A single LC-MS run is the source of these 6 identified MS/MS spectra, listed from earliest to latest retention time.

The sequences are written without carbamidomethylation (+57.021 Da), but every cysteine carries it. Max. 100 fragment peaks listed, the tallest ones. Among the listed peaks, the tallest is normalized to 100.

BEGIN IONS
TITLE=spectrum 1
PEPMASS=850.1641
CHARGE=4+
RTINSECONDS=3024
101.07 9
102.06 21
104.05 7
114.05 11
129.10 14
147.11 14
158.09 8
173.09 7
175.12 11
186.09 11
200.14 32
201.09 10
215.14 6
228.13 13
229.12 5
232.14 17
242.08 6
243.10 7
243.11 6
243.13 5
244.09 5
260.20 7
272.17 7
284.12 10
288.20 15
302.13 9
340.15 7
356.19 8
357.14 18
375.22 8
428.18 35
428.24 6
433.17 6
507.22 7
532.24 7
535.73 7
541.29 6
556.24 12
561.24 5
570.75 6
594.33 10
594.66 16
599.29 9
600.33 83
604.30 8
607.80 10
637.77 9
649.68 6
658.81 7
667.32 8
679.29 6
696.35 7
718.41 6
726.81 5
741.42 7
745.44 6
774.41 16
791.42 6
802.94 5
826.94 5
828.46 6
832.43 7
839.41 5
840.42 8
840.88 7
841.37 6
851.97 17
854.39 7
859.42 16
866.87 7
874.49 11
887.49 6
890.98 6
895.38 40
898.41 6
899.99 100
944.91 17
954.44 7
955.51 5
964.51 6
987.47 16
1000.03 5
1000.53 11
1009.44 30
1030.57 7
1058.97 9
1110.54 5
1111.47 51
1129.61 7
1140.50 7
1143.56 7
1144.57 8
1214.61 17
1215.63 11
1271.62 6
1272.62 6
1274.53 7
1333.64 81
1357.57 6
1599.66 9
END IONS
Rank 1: (ac)-AEPLKEEDGEDGSAEPPGPVKAEPAHTAASVAAK, probability 90%
Calculated mass: 3396.6321 Da
Explained intensity: 30%
Taxon: Homo sapiens
Matched peaks: 102.06 imm(E); 114.05 b1; 129.10 y1-H2O; 147.11 y1; 200.14 y2-H2O; 243.10 b2; 340.15 b3; 428.24 y9++; 570.75 b10++; 600.33 y19+++; 718.41 y8; 726.81 b14-H2O++; 802.94 y17++; 839.41 b7; 890.98 y19-H2O++; 899.99 y19++; 954.44 b8; 955.51 y20-H2O++; 964.51 y20++; 1000.03 y21++; 1000.53 y21++ isotope; 1140.50 b10; 1599.66 b15

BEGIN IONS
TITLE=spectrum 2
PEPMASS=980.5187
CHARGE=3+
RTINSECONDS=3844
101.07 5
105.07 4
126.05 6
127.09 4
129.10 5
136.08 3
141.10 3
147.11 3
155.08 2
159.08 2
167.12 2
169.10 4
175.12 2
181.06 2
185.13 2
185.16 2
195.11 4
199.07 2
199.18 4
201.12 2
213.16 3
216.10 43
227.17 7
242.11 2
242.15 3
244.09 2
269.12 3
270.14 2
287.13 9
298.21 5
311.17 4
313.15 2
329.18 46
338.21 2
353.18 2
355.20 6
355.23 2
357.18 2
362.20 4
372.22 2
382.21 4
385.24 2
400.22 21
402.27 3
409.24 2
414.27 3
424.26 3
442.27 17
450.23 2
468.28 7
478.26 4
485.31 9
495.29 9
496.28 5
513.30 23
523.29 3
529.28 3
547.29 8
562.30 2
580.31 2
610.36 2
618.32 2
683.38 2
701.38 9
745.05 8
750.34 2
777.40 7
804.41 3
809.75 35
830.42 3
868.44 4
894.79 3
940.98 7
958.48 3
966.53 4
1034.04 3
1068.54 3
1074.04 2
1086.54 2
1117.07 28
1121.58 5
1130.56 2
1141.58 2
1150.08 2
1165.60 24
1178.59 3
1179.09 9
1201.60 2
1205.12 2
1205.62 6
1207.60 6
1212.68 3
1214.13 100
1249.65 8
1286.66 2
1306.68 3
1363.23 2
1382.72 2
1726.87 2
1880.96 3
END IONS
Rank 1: SQLLAPPPPSAPPGNKTTVQQEPLESGAK, probability 99%
Calculated mass: 2938.5400 Da
Explained intensity: 67%
Taxon: Homo sapiens
Matched peaks: 101.07 imm(Q); 127.09 int PG-CO; 129.10 y1-H2O; 141.10 int AP-CO; 147.11 y1; 155.08 int PG; 159.08 int SA; 167.12 int PP-CO; 169.10 int AP; 185.13 int LA; 195.11 int PP; 199.07 b2-NH3; 199.18 int LL-CO; 201.12 y2-NH3; 216.10 b2; 227.17 int LL; 242.15 int QL; 269.12 int PGN; 298.21 int LLA; 311.17 b3-H2O; 329.18 b3; 353.18 int PPSA; 355.23 int QLL; 362.20 y4; 414.27 a4; 424.26 b4-H2O; 442.27 b4; 450.23 int PPPSA; 485.31 a5; 495.29 b5-H2O; 496.28 b5-NH3; 513.30 b5; 547.29 int PPPPSA; 610.36 b6; 701.38 y7; 830.42 y8; 940.98 y18++; 958.48 y9; 1068.54 y21++; 1086.54 y10; 1117.07 y22++; 1165.60 y23++; 1205.12 y24-H2O++; 1205.62 y24-NH3++; 1214.13 y24++; 1249.65 y25++; 1286.66 y12; 1880.96 y18

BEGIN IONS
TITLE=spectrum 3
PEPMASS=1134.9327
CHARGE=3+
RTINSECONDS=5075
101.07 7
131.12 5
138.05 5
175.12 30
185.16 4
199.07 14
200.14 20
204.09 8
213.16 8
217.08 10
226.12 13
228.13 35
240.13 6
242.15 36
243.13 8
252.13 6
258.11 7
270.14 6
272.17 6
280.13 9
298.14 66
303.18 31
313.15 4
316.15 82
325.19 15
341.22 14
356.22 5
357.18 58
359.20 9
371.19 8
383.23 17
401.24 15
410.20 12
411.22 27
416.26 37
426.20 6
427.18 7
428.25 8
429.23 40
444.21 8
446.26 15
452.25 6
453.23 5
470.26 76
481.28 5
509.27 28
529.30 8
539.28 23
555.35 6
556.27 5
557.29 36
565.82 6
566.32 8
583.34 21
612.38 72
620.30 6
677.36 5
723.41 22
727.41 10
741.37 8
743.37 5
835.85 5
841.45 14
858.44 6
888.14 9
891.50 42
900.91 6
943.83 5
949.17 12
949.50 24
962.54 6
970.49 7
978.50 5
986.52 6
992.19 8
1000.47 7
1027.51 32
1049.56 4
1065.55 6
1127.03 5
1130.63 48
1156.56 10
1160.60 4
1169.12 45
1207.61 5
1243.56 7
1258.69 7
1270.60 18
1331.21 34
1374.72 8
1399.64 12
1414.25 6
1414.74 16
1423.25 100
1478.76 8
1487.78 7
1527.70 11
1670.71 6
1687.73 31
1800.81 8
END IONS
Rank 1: ESVLQPSPQVPATTVAHTATQQPAAPAPPAVSPR picked at isotope +1, probability 90%
Calculated mass: 3400.7739 Da
Explained intensity: 64%
Taxon: Homo sapiens
Matched peaks: 101.07 imm(Q); 175.12 y1; 185.16 int VL-CO; 199.07 b2-H2O; 200.14 int QV-CO; 213.16 int VL; 217.08 b2; 226.12 int QP; 228.13 int QV; 240.13 int PAA; 242.15 int LQ; 252.13 int PAT-H2O; 270.14 int PAT; 272.17 y2; 298.14 b3-H2O; 313.15 int QPS; 316.15 b3; 325.19 int PQV; 341.22 int VLQ; 359.20 y3; 371.19 int PATT; 401.24 a4; 410.20 int QPSP; 411.22 b4-H2O; 428.25 int SVLQ; 429.23 b4; 446.26 y9++; 452.25 int PPAVS; 470.26 int PATTV; 509.27 int PSPQV; 529.30 a5; 539.28 b5-H2O; 557.29 b5; 565.82 y12++; 566.32 y12++ isotope; 723.41 y7; 741.37 b7; 891.50 y9; 962.54 y10; 1065.55 b10; 1130.63 y12; 1160.60 y24-NH3++; 1169.12 y24++; 1258.69 y13; 1331.21 y27++; 1374.72 y28++; 1414.25 y29-H2O++; 1414.74 y29-NH3++; 1423.25 y29++; 1478.76 y30-NH3++; 1487.78 y15

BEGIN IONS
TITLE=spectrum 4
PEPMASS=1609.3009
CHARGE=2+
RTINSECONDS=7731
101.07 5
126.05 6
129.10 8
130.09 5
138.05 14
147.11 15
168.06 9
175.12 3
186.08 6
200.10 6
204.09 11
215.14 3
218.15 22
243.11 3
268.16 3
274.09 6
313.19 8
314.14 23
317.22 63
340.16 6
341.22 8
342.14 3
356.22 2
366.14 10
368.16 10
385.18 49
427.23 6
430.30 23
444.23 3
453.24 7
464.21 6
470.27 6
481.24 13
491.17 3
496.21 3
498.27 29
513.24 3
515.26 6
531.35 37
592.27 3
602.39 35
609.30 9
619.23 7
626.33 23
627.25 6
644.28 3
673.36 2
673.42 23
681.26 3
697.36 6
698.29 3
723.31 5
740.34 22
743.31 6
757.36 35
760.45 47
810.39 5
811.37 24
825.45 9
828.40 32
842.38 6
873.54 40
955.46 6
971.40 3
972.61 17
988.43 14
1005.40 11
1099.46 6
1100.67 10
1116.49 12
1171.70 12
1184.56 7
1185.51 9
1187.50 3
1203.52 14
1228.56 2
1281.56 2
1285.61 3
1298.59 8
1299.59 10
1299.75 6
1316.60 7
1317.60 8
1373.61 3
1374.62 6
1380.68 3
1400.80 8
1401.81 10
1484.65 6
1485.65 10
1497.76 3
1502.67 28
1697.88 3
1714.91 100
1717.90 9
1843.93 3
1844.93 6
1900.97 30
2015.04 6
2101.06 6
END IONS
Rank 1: ANQAIQMACQSLGEPGCTQAQVLSAATIVAK picked at isotope +1, probability 90%
Calculated mass: 3215.5737 Da
Explained intensity: 81%
Taxon: Homo sapiens
Matched peaks: 101.07 imm(Q); 129.10 y1-H2O; 130.09 y1-NH3; 147.11 y1; 200.10 int QA; 215.14 int TI; 218.15 y2; 243.11 int NQ; 313.19 int QAI; 314.14 b3; 317.22 y3; 341.22 int QVL; 368.16 b4-NH3; 385.18 b4; 427.23 int NQAI; 430.30 y4; 444.23 int AIQM; 470.27 a5; 481.24 b5-NH3; 491.17 int QMAC; 498.27 b5; 531.35 y5; 602.39 y6; 609.30 b6-NH3; 626.33 b6; 673.42 y7; 740.34 b7-NH3; 757.36 b7; 760.45 y8; 810.39 b8-H2O; 811.37 b8-NH3; 828.40 b8; 873.54 y9; 971.40 b9-NH3; 972.61 y10; 988.43 b9; 1099.46 b10-NH3; 1100.67 y11; 1116.49 b10; 1171.70 y12; 1185.51 b11-H2O; 1203.52 b11; 1298.59 b12-H2O; 1299.59 b12-NH3; 1299.75 y13; 1316.60 b12; 1317.60 b12 isotope; 1373.61 b13; 1374.62 b13 isotope; 1400.80 y14; 1401.81 y14 isotope; 1484.65 b14-H2O; 1485.65 b14-NH3; 1502.67 b14; 1697.88 y17-NH3; 1714.91 y17; 1900.97 y19

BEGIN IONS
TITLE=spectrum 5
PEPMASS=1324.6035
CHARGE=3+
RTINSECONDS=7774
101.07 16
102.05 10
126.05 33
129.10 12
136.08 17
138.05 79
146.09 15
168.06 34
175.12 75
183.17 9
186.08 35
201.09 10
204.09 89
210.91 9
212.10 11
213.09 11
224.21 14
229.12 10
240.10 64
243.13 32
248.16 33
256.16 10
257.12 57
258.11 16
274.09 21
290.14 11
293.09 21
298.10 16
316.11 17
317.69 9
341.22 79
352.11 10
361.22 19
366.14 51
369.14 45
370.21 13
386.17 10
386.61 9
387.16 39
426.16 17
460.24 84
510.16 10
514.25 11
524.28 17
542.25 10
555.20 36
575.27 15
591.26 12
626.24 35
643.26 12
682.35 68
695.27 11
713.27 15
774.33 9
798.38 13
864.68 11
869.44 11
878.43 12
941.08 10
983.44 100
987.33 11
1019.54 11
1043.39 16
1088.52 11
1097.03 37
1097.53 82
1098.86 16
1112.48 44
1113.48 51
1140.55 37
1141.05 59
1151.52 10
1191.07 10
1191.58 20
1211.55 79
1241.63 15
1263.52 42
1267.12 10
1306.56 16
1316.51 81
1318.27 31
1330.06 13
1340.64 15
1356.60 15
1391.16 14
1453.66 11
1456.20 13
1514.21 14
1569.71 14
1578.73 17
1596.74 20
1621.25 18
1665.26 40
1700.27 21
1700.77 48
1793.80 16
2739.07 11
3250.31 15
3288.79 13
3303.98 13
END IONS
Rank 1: QQEGEASSQDMTAQ(deam)VTSPSGKVEAAEIVEGEDSAYSVR, probability 98%
Calculated mass: 3970.7862 Da
Explained intensity: 51%
Taxon: Homo sapiens
Matched peaks: 101.07 a1; 102.05 imm(E); 136.08 imm(Y); 175.12 y1; 240.10 b2-NH3; 257.12 b2; 258.11 int GEA; 298.10 int EGE-H2O; 316.11 int EGE; 361.22 y3; 369.14 b3-NH3; 370.21 int PSGK; 386.17 b3; 426.16 b4-NH3; 524.28 y4; 555.20 b5-NH3; 626.24 b6-NH3; 643.26 b6; 682.35 y6; 713.27 b7-NH3; 798.38 y15++; 983.44 y9; 1043.39 b10-NH3; 1088.52 y21-NH3++; 1097.03 y21++; 1097.53 y21++ isotope; 1112.48 y10; 1113.48 y10 isotope; 1140.55 y22++; 1141.05 y22++ isotope; 1191.07 y23++; 1191.58 y23++ isotope; 1211.55 y11; 1340.64 y26++; 1391.16 y27++; 1453.66 y13; 1514.21 y29++; 1569.71 y30-NH3++; 1578.73 y15-NH3; 1665.26 y32++; 1700.77 y33++; 1793.80 y35++

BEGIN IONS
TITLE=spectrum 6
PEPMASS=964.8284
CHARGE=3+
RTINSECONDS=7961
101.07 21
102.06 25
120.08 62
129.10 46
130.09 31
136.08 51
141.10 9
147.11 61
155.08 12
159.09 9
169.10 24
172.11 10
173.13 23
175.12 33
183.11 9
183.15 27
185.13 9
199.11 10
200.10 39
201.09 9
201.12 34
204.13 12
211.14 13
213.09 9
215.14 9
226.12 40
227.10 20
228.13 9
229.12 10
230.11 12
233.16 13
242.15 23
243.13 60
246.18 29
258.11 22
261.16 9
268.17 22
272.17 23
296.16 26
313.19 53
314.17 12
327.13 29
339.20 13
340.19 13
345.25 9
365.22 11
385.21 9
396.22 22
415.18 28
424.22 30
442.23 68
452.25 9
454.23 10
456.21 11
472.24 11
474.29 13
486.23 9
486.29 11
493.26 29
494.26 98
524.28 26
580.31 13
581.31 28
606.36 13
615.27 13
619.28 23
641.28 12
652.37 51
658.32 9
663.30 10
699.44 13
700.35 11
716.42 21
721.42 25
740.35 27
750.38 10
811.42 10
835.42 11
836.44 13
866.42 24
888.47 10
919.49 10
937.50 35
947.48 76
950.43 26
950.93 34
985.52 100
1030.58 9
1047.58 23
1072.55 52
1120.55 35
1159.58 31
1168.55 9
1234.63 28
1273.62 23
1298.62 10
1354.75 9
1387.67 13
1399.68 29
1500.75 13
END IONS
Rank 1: QALEPLPQGIQESLNNSSPGDLEEVVK picked at isotope +1, probability 90%
Calculated mass: 2890.4560 Da
Explained intensity: 44%
Taxon: Homo sapiens
Matched peaks: 101.07 a1; 102.06 imm(E); 129.10 y1-H2O; 130.09 y1-NH3; 147.11 y1; 172.11 a2; 173.13 y3++; 200.10 b2; 246.18 y2; 296.16 b3-NH3; 313.19 b3; 314.17 int ALE; 339.20 int LPQ; 340.19 int LEP; 345.25 y3; 396.22 int LPQG; 415.18 int GDLE; 424.22 b4-H2O; 442.23 b4; 474.29 y4; 493.26 y9++; 524.28 int PQGIQ; 606.36 int PLPQGI; 641.28 int PGDLEE; 652.37 b6; 716.42 y6; 888.47 y8; 985.52 y9; 1047.58 b10; 1072.55 y10; 1120.55 y21++; 1159.58 y11; 1273.62 y12; 1387.67 y13; 1500.75 y14

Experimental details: Material from Homo sapiens was analysed. The sample: method: strong cation exchange fractionation; extract: strong cation exchange peptide fraction; fraction: SCX fraction 3. Digestion: trypsin. The fragmentation method was HCD.